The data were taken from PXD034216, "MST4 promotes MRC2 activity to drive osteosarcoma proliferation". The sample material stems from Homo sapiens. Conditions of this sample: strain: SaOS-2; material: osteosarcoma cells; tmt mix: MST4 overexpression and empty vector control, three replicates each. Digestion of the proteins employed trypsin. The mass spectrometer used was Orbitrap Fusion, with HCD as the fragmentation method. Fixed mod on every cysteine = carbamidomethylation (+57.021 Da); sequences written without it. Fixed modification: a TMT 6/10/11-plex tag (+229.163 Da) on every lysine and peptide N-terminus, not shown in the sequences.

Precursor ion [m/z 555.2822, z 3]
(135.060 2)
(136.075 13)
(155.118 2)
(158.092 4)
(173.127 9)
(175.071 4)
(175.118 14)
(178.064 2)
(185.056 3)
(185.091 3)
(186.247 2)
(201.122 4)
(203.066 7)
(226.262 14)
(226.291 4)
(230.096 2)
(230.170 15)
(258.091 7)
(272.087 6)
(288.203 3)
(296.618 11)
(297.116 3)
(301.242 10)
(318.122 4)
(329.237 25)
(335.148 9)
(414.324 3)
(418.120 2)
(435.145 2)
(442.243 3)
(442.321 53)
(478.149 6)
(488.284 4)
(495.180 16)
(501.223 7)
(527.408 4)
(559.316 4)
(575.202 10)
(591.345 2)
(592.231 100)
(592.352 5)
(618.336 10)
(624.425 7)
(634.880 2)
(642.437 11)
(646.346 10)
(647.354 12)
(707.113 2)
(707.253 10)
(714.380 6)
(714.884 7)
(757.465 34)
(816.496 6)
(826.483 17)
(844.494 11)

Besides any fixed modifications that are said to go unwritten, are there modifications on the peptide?
No, nothing to report.

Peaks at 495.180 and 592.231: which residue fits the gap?
The observed gap, 97.051, agrees with the residue mass of proline (P), 97.053.

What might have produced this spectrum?
VLISDSLDPCCR (near certain)

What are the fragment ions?
175.118 → y1
335.148 → y2
495.180 → y3
592.231 → y4
296.618 → y4++
707.253 → y5
329.237 → b1
442.321 → b2
642.437 → b4
757.465 → b5
844.494 → b6
158.092 → y1-NH3
318.122 → y2-NH3
478.149 → y3-NH3
575.202 → y4-NH3
624.425 → b4-H2O
826.483 → b6-H2O
301.242 → a1
414.324 → a2
527.408 → a3
816.496 → a6
173.127 → internal IS-CO
175.071 → internal SD-CO
185.056 → internal SD-H2O
201.122 → internal IS
203.066 → internal SD
230.096 → internal PC-CO
258.091 → internal PC
418.120 → internal PCC
230.170 → intact tag